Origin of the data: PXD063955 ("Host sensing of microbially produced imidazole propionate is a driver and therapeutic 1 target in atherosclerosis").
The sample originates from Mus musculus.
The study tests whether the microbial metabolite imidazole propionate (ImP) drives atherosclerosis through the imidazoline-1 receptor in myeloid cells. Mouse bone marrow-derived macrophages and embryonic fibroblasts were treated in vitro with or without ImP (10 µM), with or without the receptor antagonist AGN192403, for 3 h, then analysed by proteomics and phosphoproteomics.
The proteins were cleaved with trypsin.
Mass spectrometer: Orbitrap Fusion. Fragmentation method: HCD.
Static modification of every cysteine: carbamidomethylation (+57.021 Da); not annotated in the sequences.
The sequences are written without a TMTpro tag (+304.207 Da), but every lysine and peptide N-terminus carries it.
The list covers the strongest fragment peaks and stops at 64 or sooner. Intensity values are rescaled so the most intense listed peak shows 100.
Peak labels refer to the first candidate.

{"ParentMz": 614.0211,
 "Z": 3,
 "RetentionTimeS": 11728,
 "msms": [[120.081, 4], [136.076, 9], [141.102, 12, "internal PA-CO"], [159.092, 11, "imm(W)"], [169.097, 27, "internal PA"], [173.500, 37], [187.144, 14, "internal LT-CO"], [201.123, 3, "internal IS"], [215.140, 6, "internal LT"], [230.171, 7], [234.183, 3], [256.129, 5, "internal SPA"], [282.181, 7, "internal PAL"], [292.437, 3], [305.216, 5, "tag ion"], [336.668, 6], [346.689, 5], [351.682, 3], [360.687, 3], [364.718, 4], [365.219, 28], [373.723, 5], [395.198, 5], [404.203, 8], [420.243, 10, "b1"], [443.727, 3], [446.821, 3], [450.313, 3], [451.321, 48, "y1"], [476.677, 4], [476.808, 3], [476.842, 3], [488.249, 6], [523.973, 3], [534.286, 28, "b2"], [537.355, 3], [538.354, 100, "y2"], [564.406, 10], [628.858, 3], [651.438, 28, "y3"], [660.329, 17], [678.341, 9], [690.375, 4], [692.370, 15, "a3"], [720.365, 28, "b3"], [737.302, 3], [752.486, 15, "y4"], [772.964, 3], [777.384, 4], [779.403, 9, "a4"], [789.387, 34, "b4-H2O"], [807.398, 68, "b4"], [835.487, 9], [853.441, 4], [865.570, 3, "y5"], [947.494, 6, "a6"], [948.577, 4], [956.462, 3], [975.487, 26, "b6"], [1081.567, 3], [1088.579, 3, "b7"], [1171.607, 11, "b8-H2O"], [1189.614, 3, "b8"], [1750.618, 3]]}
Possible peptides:
1) DNWSPALTISK | 0.99
Chemical formula: C71[13C]14H136N16[15N]4O24
Calculated mass: 1839.0387 Da
Share of listed intensity explained: 69%
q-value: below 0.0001